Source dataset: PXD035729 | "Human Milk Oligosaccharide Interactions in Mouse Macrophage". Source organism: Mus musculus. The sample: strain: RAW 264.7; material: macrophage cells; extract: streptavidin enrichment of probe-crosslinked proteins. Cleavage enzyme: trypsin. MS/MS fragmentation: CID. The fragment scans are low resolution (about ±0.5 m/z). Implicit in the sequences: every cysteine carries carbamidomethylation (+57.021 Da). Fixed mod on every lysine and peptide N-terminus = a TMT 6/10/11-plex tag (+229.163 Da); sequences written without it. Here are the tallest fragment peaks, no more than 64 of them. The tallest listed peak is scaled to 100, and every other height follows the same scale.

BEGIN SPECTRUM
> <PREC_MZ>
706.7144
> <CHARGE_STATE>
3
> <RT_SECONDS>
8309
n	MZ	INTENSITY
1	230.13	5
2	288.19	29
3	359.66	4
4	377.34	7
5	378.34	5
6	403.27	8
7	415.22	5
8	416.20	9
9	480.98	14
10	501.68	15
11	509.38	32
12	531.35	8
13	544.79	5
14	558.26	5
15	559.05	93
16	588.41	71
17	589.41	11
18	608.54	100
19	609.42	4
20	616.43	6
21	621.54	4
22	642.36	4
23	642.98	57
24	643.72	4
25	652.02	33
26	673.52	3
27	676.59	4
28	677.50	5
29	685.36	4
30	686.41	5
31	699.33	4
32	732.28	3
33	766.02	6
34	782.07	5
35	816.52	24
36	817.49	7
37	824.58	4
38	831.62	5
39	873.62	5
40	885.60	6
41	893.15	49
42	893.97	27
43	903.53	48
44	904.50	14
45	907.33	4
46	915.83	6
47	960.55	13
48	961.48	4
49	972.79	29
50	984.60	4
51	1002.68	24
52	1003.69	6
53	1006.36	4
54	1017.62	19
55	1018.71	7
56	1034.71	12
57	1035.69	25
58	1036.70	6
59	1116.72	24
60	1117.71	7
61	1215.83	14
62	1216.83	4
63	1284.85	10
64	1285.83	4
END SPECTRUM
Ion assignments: 288.19 is y_2, 403.27 is y_3, 531.35 is y_4, 588.41 is y_5, 816.52 is y_7, 903.53 is y_8, 1002.68 is y_9, 501.68 is y_9 2+, 621.54 is b_3, 831.62 is b_5, 960.55 is b_6, 480.98 is b_6 2+, 1017.62 is b_7, 509.38 is b_7 2+, 1116.72 is b_8, 559.05 is b_8 2+, 1215.83 is b_9, 608.54 is b_9 2+, 652.02 is b_10 2+, 766.02 is b_12 2+, 972.79 is b_16 2+, 685.36 is y_6-H2O, 686.41 is y_6-NH3, 984.60 is y_9-H2O, 1284.85 is b_10-H2O, 642.98 is b_10-H2O 2+, 589.41 is y_5 M+1, 817.49 is y_7 M+1, 904.50 is y_8 M+1, 961.48 is b_6 M+1, 1003.69 is y_9 M+1, 1018.71 is b_7 M+1, 1117.71 is b_8 M+1, 1216.83 is b_9 M+1, 1285.83 is b_10-H2O M+1
Matches:
#1 LYDPLEGVVSIDGQDIR [0.99]
Modified residues: only the fixed ones
Elemental formula: C91[13C]4H153N22[15N]O31
Theoretical neutral mass: 2117.1207 Da
Precursor mass error: +0.3 ppm
Neutral mass: 2117.121 Da